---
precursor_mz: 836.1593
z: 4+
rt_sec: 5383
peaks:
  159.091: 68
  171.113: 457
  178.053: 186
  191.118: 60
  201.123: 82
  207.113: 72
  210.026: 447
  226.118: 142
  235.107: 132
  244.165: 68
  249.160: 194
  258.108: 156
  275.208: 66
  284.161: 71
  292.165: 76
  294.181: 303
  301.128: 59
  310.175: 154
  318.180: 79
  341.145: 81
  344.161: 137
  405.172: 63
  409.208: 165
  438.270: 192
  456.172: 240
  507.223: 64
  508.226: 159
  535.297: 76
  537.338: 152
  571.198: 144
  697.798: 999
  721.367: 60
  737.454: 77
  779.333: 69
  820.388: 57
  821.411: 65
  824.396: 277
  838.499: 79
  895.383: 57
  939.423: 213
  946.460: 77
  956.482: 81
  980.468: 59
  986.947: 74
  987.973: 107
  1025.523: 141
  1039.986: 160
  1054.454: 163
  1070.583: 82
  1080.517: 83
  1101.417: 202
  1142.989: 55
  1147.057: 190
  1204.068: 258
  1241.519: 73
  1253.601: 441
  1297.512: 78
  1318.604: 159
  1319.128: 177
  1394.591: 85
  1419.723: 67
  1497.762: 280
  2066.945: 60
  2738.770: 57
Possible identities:
#1 VAFSTSLMVNDEHYHLGPFDENTTVVYKK [90%]
Modifications: none
Elemental formula: C151H225N37O47S
Precursor mass error: +0.2 ppm
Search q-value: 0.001
Fragment matches:
* 171.113 = b2
* 275.208 = y2
* 318.180 = b3
* 438.270 = y3
* 537.338 = y4
* 737.454 = y6
* 838.499 = y7
* 1080.517 = y18-NH3++
* 1318.604 = y22++
* 1497.762 = y13

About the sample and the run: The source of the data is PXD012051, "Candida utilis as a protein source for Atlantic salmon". The sample derives from Salmo salar. Plasma diluted to 40 µg protein, in-solution trypsin digestion, ZipTip C18 cleanup; nanoLC on 50 cm Acclaim PepMap C18 coupled to Q Exactive, DDA top-10 HCD, label-free MS1 quantification with MaxQuant. Sample conditions: material: blood plasma. The proteins were cleaved with trypsin. The mass spectrometer was Q Exactive.